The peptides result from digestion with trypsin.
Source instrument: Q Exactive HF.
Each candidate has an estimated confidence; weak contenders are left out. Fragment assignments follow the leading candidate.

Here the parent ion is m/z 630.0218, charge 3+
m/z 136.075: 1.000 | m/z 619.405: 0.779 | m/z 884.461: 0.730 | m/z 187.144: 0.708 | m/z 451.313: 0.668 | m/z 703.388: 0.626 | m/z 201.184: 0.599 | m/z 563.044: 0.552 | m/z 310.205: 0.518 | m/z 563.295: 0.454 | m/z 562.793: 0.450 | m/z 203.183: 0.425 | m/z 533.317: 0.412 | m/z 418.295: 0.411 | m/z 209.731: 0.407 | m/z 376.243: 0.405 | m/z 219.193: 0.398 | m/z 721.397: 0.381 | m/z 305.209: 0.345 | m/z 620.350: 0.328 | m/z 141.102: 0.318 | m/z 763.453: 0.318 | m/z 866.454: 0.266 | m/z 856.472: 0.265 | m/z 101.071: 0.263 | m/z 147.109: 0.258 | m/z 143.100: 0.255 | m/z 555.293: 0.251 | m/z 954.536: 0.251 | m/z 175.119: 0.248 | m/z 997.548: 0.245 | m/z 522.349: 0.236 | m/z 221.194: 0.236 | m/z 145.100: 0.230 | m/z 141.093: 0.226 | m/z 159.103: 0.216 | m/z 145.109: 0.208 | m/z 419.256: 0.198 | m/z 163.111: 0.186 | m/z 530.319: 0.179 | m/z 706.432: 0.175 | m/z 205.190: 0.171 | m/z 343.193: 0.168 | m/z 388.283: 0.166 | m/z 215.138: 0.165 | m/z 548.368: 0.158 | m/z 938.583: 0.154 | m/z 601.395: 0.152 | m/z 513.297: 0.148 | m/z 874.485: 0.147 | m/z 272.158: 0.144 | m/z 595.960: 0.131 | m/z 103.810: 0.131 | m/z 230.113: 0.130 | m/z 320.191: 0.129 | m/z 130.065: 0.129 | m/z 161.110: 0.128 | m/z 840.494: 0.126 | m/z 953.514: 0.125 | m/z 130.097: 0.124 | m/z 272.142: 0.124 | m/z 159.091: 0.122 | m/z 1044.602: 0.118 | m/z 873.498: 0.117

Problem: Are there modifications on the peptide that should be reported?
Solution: Yes. To report: an iTRAQ 8-plex tag on the N-terminus and an iTRAQ 8-plex tag on K12.

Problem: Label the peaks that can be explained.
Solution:
136.075	imm(Y)
619.405	y3
884.461	b5
451.313	y1
703.388	b4-H2O
310.205	y3++
533.317	b2
418.295	b1
721.397	b4
305.209	tag ion
620.350	b3
763.453	y5
866.454	b5-H2O
101.071	imm(Q)
997.548	b6
522.349	y2
706.432	y4
601.395	y3-H2O
874.485	y6-NH3
873.498	y6-H2O

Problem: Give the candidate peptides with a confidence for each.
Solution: (itraq8)-IDSTYIQGSPAK(itraq8) [99%]